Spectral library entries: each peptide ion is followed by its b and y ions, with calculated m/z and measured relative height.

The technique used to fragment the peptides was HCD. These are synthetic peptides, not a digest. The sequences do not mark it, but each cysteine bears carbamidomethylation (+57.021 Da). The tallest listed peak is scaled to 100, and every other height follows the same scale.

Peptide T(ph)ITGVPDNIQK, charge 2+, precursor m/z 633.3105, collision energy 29
147.1128 11 y1
275.1714 6 y2
295.1053 4 b2
357.6927 2 y6^2
388.2554 3 y3
502.2984 7 y4
617.3253 2 y5
714.3781 100 y6
813.4465 6 y7
870.4680 12 y8
971.5156 17 y9

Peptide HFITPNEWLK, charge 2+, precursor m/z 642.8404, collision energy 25
147.1128 10 y1
260.1969 8 y2
285.1346 81 b2
398.2187 16 b3
420.2060 3 b7^2
444.2347 1 y7^2
446.2762 8 y3
499.2664 9 b4
513.2456 3 b8^2
569.7877 2 b9^2
574.3110 2 y9^2
575.3188 2 y4
710.3621 2 b6
786.4145 27 y6
839.4046 16 b7
887.4622 37 y7
1000.5462 100 y8
1025.4839 13 b8
1138.5680 9 b9
1147.6146 49 y9

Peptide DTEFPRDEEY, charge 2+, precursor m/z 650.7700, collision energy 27
182.0812 23 y1
217.0819 18 b2
311.1237 1 y2
346.1245 23 b3
404.6772 2 y6^2
478.2114 3 y7^2
493.1929 4 b4
711.2944 4 y5
746.3468 2 b6
808.3472 100 y6
861.3737 2 b7
955.4156 50 y7
990.4163 9 b8
1084.4581 29 y8
1119.4589 24 b9

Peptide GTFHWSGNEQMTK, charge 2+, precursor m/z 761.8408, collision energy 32
147.1128 25 y1
159.0764 2 b2
248.1605 43 y2
379.2010 26 y3
443.2037 53 b4
444.1934 4 b8^2
507.2596 15 y4
508.7147 12 b9^2
572.7440 6 b10^2
609.2720 49 y10^2
629.2831 30 b5
636.3021 6 y5
682.8062 5 y11^2
716.3151 15 b6
733.3301 3 y12^2
750.3451 5 y6
773.3365 5 b7
807.3665 26 y7
887.3795 15 b8
894.3986 89 y8
1016.4221 23 b9
1080.4779 100 y9
1144.4806 28 b10
1217.5367 15 y10
1275.5211 8 b11
1364.6052 3 y11

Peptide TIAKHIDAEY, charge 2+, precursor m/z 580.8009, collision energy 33
182.0812 100 y1
215.1390 60 b2
286.1761 6 b3
311.1237 8 y2
382.1609 2 y3
390.2242 50 b7^2
414.2711 3 b4
425.7427 25 b8^2
473.7351 5 y8^2
490.2640 32 b9^2
497.1878 3 y4
530.2771 5 y9^2
551.3300 13 b5
664.4141 20 b6
747.3308 24 y6
779.4410 20 b7
850.4781 27 b8
875.4258 11 y7
946.4629 62 y8
979.5208 26 b9

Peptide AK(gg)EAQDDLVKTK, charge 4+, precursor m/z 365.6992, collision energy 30
147.1128 31 y1
157.5948 4 b2^2
222.1161 4 b3^2
238.1656 5 y4^2
248.1605 89 y2
294.7076 20 y5^2
314.1823 21 b2
352.2211 18 y6^2
376.2554 100 y3
409.7346 18 y7^2
443.2249 48 b3
473.7638 10 y8^2
475.3239 89 y4
509.2824 14 y9^2
514.2620 8 b4
573.8037 5 y10^2
588.4079 40 y5
703.4349 25 y6
818.4618 48 y7
946.5204 5 y8

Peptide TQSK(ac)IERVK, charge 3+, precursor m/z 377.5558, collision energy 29
147.1128 27 y1
230.1135 19 b2
246.1812 8 y2
266.1661 2 y4^2
317.1456 1 b3
322.7081 7 y5^2
402.2823 21 y3
407.7609 22 y6^2
451.2769 55 y7^2
515.3062 6 y8^2
531.3250 66 y4
644.4090 100 y5
814.5145 8 y6
901.5466 2 y7